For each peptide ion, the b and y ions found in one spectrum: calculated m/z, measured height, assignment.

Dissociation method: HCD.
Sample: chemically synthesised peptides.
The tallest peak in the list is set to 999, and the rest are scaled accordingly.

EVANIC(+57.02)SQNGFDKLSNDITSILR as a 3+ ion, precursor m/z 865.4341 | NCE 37
175.119:576 "y1"
229.118:490 "b2"
288.203:187 "y2"
300.155:105 "b3"
414.198:117 "b4"
488.319:140 "y4"
589.367:466 "y5"
702.451:614 "y6"
817.478:224 "y7"
846.949:119 "y15^2"
931.521:267 "y8"
954.495:147 "y17^2"
1018.553:999 "y9"
1034.510:119 "y18^2"
1131.637:502 "y10"
1259.732:294 "y11"
1578.849:138 "y14"

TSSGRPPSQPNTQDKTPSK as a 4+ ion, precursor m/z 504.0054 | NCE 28
147.113:16 "y1"
189.087:178 "b2"
280.674:11 "y5^2"
331.198:26 "y3"
372.528:14 "y10^3"
432.245:15 "y4"
452.740:30 "y8^2"
489.242:27 "b5"
508.927:6 "y14^3"
555.270:6 "b11^2"
558.288:152 "y10^2"
560.340:19 "y5"
579.967:106 "y16^3"
605.794:7 "b12^2"
608.978:999 "y17^3"
637.989:382 "y18^3"
675.367:30 "y6"
762.886:18 "y14^2"
791.384:7 "b15^2"
803.426:10 "y7"
904.473:20 "y8"
1018.516:8 "y9"
1115.569:25 "y10"

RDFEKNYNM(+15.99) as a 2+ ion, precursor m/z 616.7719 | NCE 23
166.053:694 "y1"
272.135:268 "b2"
280.096:999 "y2"
443.159:350 "y3"
534.249:952 "b8^2"
548.246:523 "b4"
557.202:274 "y4"
676.341:798 "b5"
790.384:800 "b6"
953.448:851 "b7"
1067.490:518 "b8"

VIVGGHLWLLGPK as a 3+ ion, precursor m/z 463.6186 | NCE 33
147.113:74 "y1"
213.160:301 "b2"
244.166:239 "y2"
301.187:387 "y3"
414.271:157 "y4"
482.292:328 "y8^2"
510.803:172 "y9^2"
527.355:131 "y5"
539.314:742 "y10^2"
588.848:999 "y11^2"
645.390:116 "y12^2"
713.434:537 "y6"
826.519:411 "y7"
963.577:29 "y8"
1020.599:35 "y9"
1077.620:198 "y10"

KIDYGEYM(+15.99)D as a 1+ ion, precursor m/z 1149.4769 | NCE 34
242.186:97 "b2"
281.080:745 "y2"
357.213:572 "b3"
444.144:719 "y3"
520.277:482 "b4"
573.186:22 "y4"
577.298:236 "b5"
630.208:91 "y5"
706.341:999 "b6"
793.271:221 "y6"
869.404:612 "b7"
908.298:37 "y7"
1016.439:83 "b8"
1021.382:16 "y8"

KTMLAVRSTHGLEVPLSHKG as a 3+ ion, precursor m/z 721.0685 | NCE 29
204.134:598 "y2"
230.150:190 "b2"
341.193:375 "y3"
428.225:270 "y4"
494.784:103 "b9^2"
591.824:313 "b11^2"
638.362:887 "y6"
648.366:312 "b12^2"
712.888:999 "b13^2"
737.430:158 "y7"
762.422:625 "b14^2"
810.948:130 "b15^2"
844.466:326 "y16^2"
866.473:169 "y8"
867.490:134 "b16^2"
901.008:387 "y17^2"
911.006:156 "b17^2"
966.528:784 "y18^2"
979.536:524 "b18^2"
979.557:524 "y9"
1017.052:734 "y19^2"
1036.579:150 "y10"

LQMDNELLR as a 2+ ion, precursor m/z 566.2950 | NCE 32
175.119:93 "y1"
242.150:327 "b2"
288.203:60 "y2"
373.190:8 "b3"
380.203:3 "y6^2"
401.287:67 "y3"
445.724:2 "y7^2"
488.217:4 "b4"
509.753:11 "y8^2"
530.330:36 "y4"
644.373:190 "y5"
731.303:3 "b6"
759.400:257 "y6"
890.440:999 "y7"
1018.499:58 "y8"

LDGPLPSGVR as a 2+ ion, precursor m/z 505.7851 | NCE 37
175.119:61 "y1"
229.118:74 "b2"
258.150:71 "y5^2"
274.187:5 "y2"
286.140:24 "b3"
314.692:5 "y6^2"
331.209:23 "y3"
363.219:7 "y7^2"
383.193:18 "b4"
391.730:3 "y8^2"
418.241:58 "y4"
496.277:3 "b5"
515.294:999 "y5"
628.378:96 "y6"
725.430:80 "y7"
782.452:274 "y8"
836.451:1 "b9"
897.479:120 "y9"

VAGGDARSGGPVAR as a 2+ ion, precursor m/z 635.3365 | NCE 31
171.113:67 "b2"
175.119:176 "y1"
228.134:12 "b3"
246.156:24 "y2"
285.156:7 "b4"
400.183:10 "b5"
400.230:15 "y8^2"
435.749:999 "y9^2"
442.277:16 "y4"
463.228:29 "b11^2"
493.262:16 "y10^2"
499.299:17 "y5"
512.762:18 "b12^2"
521.773:8 "y11^2"
548.281:10 "b13^2"
550.284:31 "y12^2"
556.320:41 "y6"
585.802:29 "y13^2"
627.321:141 "b7"
643.352:123 "y7"
714.353:9 "b8"
771.374:7 "b9"
828.396:33 "b10"
925.449:12 "b11"
1024.517:47 "b12"
1095.554:106 "b13"

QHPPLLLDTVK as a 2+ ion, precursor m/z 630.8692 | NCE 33
147.113:120 "y1"
246.181:30 "y2"
266.125:215 "b2"
347.229:67 "y3"
363.178:29 "b3"
449.784:73 "y8^2"
462.256:38 "y4"
498.310:435 "y9^2"
566.840:27 "y10^2"
575.340:47 "y5"
686.398:6 "b6"
688.424:50 "y6"
799.482:5 "b7"
801.508:31 "y7"
898.561:197 "y8"
995.614:999 "y9"
1132.672:5 "y10"

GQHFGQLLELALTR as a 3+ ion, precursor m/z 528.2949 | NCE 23
175.119:204 "y1"
276.167:185 "y2"
287.190:140 "y5^2"
384.693:281 "b7^2"
389.251:352 "y3"
441.235:179 "b8^2"
460.288:853 "y4"
505.756:443 "b9^2"
562.298:143 "b10^2"
573.372:664 "y5"
597.817:193 "b11^2"
655.295:190 "b6"
702.414:999 "y6"
768.379:423 "b7"
815.499:224 "y7"
881.463:210 "b8"
1010.505:230 "b9"

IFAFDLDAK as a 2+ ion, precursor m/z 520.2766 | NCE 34
147.113:74 "y1"
218.150:279 "y2"
261.160:319 "b2"
332.197:55 "b3"
333.177:201 "y3"
446.261:203 "y4"
463.735:5 "y8^2"
561.288:166 "y5"
594.292:8 "b5"
708.356:336 "y6"
779.393:999 "y7"
926.462:400 "y8"